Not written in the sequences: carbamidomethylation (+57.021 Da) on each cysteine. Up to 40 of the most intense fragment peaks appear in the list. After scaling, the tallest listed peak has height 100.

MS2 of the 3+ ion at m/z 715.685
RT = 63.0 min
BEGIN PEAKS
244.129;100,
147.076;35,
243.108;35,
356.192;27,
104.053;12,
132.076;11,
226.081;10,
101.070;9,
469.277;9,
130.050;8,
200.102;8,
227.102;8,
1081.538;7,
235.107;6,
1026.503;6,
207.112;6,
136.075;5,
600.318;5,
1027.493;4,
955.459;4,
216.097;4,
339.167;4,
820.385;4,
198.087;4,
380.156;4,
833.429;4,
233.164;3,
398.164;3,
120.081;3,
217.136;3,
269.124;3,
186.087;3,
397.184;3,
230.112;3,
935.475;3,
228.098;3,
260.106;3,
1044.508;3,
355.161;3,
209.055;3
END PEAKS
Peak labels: 101.070 is Q immonium, 104.053 is M immonium, 130.050 is y1-NH3, 147.076 is y1, 186.087 is internal AN, 198.087 is internal QS-H2O, 200.102 is internal AQ, 216.097 is internal QS, 226.081 is b2-NH3, 227.102 is y2-NH3, 230.112 is internal TQ, 243.108 is b2, 244.129 is y2, 260.106 is internal MQ, 339.167 is b3-NH3, 355.161 is y3-NH3, 356.192 is b3, 469.277 is b4, 600.318 is b5, 955.459 is b9-H2O, 1026.503 is b10-H2O, 1027.493 is b10-NH3, 1044.508 is b10
First choice: NQILMQSGTAMLAQANTQPQ (90%)
Intensity explained: 80% | Protein match: Flagellin (HMPREF9195_00385, A0AA87NND2) | Observed mass: 2144.033 Da | Termini: one end was not made by the enzyme

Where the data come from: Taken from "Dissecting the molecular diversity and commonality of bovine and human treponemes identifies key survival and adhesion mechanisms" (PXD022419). The sample: material: cell pellet. The proteins had been digested by trypsin. Measured on Q Exactive.